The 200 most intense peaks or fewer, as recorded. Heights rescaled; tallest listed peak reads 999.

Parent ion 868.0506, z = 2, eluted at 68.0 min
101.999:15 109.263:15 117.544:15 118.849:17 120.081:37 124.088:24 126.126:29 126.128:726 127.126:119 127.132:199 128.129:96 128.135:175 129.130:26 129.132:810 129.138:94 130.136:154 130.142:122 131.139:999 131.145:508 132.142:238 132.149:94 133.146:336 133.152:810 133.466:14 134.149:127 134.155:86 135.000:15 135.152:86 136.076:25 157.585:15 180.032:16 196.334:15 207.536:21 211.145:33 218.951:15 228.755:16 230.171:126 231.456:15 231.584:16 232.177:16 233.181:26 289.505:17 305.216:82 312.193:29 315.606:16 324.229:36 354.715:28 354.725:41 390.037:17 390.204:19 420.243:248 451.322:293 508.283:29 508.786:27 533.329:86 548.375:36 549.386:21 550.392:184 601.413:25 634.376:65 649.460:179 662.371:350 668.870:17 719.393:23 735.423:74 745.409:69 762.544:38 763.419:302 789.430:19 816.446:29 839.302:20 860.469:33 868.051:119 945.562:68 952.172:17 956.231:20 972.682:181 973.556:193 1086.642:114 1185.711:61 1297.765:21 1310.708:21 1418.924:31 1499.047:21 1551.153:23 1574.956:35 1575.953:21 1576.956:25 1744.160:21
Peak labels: 451.322 (y1 +K[TMTpro]), 550.392 (y2 +V), 649.460 (y3 +V), 762.544 (y4 +I), 972.682 (y6 +PI), 420.243 (b1 +[TMTpro]-D), 533.329 (b2 +L), 662.371 (b3 +E), 763.419 (b4 +T), 860.469 (b5 +P), 973.556 (b6 +I), 1086.642 (b7 +I), 1185.711 (b8 +V), 745.409 (b4-18), 634.376 (a3), 735.423 (a4), 945.562 (a6), 868.051 (parent^2), 211.145 (PI internal), 312.193 (TPI internal), 324.229 (PII internal), 305.216 (intact tag), 126.126 (tag reporter), 126.128 (tag reporter), 127.126 (tag reporter), 127.132 (tag reporter), 128.129 (tag reporter), 128.135 (tag reporter), 129.130 (tag reporter), 129.132 (tag reporter), 129.138 (tag reporter), 130.136 (tag reporter), 130.142 (tag reporter), 131.139 (tag reporter), 131.145 (tag reporter), 132.142 (tag reporter), 132.149 (tag reporter), 133.146 (tag reporter), 133.152 (tag reporter), 134.149 (tag reporter), 134.155 (tag reporter), 135.152 (tag reporter)
Call: [TMTpro]-DLETPIIVVK[TMTpro]
Confidence: firm
Chemical formula: C68[13C]14H141N13[15N]4O22
Monoisotopic mass: 1734.0788 Da
Share of listed intensity explained: 89%
Backbone bonds with an ion: 9 of 9

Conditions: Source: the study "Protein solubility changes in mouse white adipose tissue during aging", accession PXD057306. The sample material stems from Mus musculus. The sample: run type: fraction series; material: white adipose tissue; fraction: basic pH reverse phase fraction 34. Peptides were produced with trypsin as the protease. Precursors were fragmented using HCD; instrument: Q Exactive HF.